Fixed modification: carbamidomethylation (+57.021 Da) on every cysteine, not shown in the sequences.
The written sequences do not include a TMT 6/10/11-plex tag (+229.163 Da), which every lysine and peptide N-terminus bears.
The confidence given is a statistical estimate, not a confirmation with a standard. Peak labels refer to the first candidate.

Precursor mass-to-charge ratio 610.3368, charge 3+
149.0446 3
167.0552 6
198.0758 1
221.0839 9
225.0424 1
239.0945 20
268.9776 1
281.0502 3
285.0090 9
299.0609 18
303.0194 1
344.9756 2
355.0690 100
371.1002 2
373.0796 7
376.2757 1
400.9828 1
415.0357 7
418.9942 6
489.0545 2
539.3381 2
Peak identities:
376.2757  y1
539.3381  y2
Possible peptides: {"EFSPGMVEAIYK": 0.60}
Neutral mass: 1827.989 Da

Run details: The biological material was derived from Oceanidesulfovibrio marinus. Sample details: run type: fraction series; strain: CS1; material: cells. Protease: trypsin. The fragmentation method was HCD, and the measurements were made on Q Exactive Plus.